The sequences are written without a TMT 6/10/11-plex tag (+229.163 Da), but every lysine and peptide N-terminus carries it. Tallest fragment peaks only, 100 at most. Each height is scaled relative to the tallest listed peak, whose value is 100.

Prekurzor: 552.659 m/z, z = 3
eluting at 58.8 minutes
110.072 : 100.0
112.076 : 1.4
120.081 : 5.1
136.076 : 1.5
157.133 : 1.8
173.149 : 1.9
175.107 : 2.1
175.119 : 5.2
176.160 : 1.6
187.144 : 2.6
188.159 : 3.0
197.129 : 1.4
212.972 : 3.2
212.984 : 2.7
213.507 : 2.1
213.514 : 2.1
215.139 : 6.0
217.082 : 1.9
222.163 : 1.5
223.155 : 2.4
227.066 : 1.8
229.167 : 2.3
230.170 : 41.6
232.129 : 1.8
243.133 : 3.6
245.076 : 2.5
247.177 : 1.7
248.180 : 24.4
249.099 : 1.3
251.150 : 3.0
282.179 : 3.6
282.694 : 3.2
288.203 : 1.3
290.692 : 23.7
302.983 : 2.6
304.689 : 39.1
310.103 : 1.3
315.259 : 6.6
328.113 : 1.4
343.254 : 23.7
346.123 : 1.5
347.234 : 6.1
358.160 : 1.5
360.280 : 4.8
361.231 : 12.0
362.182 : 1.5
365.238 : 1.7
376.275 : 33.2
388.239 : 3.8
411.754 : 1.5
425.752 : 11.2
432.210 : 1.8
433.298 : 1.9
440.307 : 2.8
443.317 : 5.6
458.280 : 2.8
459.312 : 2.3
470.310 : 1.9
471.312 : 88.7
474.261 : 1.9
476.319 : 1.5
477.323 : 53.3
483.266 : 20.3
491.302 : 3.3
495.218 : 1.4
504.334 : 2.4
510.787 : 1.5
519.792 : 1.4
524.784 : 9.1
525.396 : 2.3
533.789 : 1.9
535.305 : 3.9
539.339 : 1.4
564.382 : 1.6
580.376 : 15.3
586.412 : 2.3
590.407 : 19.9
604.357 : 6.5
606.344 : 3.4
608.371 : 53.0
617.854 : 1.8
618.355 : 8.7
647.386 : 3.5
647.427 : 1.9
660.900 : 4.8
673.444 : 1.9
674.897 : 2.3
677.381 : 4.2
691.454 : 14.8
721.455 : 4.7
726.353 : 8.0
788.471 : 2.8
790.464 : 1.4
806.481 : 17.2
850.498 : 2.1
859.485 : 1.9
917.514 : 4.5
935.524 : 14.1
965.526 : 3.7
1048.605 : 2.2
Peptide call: LQHLEDTLTK
How sure: 99%
Mods: only the fixed ones; Formula: C68[13C]8H128N16[15N]2O22; Calculated mass: 1654.9660 Da; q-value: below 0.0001; Order not shown by the fragments: none
Interpreted peaks:
110.07  imm H
187.14  TL-28 internal
197.13  TL-18 internal
215.14  TL internal
217.08  DT internal
223.16  HL-28 internal
227.07  ED-18 internal
230.17  cleaved tag
243.13  LE internal
245.08  ED internal
251.15  HL internal
304.69  b3^2
315.26  a1
328.11  EDT-18 internal
343.25  b1
346.12  EDT internal
358.16  LED internal
361.23  b4^2
376.28  y1
425.75  b5^2
443.32  a2
459.31  y2-18
471.31  b2
474.26  b6-18^2
477.32  y2
483.27  b6^2
495.22  HLED internal
524.78  b7-18^2
533.79  b7^2
580.38  a3
590.41  y3
608.37  b3
673.44  y4-18
691.45  y4
721.46  b4
788.47  y5-18
806.48  y5
850.50  b5
917.51  y6-18
935.52  y6
965.53  b6
1048.61  y7

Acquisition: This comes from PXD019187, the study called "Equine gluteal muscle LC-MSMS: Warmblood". The origin of the sample is Equus caballus. Protein cleavage by trypsin. Acquisition was done on Q Exactive HF.